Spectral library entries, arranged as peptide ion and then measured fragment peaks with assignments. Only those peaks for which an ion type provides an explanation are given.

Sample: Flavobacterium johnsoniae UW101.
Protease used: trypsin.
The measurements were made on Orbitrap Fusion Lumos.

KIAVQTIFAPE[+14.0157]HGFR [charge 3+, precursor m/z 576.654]
{175.12, 27} = y1
{197.13, 10} = int TI-H2O
{215.14, 15} = int TI
{258.64, 11} = y4^2
{329.18, 15} = int VQT
{378.69, 37} = y6^2
{400.22, 9} = int AVQT
{516.27, 28} = y4
{641.39, 32} = b6
{659.32, 11} = y5
{754.48, 14} = b7
{756.37, 100} = y6
{827.41, 27} = y7
{974.48, 68} = y8
{1087.56, 17} = y9
{1188.61, 13} = y10
Match confidence: 90%

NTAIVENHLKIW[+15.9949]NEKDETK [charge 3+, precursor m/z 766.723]
{157.13, 9} = int AI-CO
{185.13, 10} = int AI
{188.10, 38} = a2
{198.09, 22} = b2-H2O
{199.07, 12} = b2-NH3
{213.16, 7} = int IV
{216.10, 100} = b2
{248.16, 25} = y2
{251.15, 8} = int HL
{252.11, 11} = int NH
{269.12, 25} = b3-H2O
{270.11, 10} = b3-NH3
{287.13, 29} = b3
{359.19, 17} = y3-H2O
{365.19, 7} = int NHL
{377.20, 8} = y3
{381.15, 10} = int ENH
{400.22, 8} = b4
{474.22, 6} = y4-H2O
{480.22, 14} = int VENH
{492.23, 20} = y4
{494.23, 10} = int ENHL
{620.32, 21} = y5
{749.36, 6} = y6
{826.92, 7} = y13-H2O^2
{835.93, 11} = y13^2
{863.41, 25} = y7
{891.44, 14} = y14-H2O^2
{900.45, 9} = y14^2
{941.47, 17} = y15-NH3^2
{949.98, 31} = y15^2
{997.52, 7} = y16-H2O^2
{1006.52, 16} = y16^2
{1042.04, 10} = y17^2
{1042.54, 20} = y17^2 iso1
{1047.47, 34} = y8-H2O
{1065.48, 20} = y8
{1160.55, 8} = y9-H2O
{1161.54, 8} = y9-NH3
{1178.56, 26} = y9
{1288.65, 10} = y10-H2O
{1306.65, 26} = y10
{1419.74, 14} = y11
Match confidence: 90%

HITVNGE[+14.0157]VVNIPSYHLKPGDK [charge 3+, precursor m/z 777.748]
{214.12, 17} = int VN
{223.15, 87} = a2
{251.15, 77} = b2
{262.14, 7} = y2
{270.11, 9} = int PGD
{301.13, 8} = int YH
{315.13, 15} = int NGE[+14.0157]
{319.16, 7} = y3
{330.14, 7} = int PSY-H2O
{348.15, 6} = int PSY
{352.20, 10} = b3
{379.24, 13} = int HLK
{383.20, 10} = b7^2
{388.16, 10} = int SYH
{398.20, 11} = y4-H2O
{414.21, 7} = int YHL
{416.21, 71} = y4
{432.73, 8} = b8^2
{433.25, 6} = b4-H2O
{451.26, 10} = b4
{485.21, 44} = int PSYH
{526.30, 8} = y5-H2O
{544.31, 38} = y5
{565.31, 8} = b5
{571.30, 29} = y10^2
{598.30, 63} = int PSYHL
{622.33, 41} = b6
{657.39, 14} = y6
{726.39, 47} = int PSYHLK
{737.39, 15} = a7
{747.37, 14} = b7-H2O
{748.36, 11} = b7-NH3
{765.38, 100} = b7
{794.45, 14} = y7
{836.46, 11} = a8
{846.44, 11} = b8-H2O
{847.43, 11} = b8-NH3
{864.45, 82} = b8
{957.51, 6} = y8
{963.52, 30} = b9
{1044.54, 13} = y9
{1077.56, 37} = b10
{1123.58, 8} = y10-H2O
{1141.59, 94} = y10
{1190.64, 9} = b11
{1254.67, 8} = y11
{1368.72, 13} = y12
{1467.78, 10} = y13
Match confidence: 90%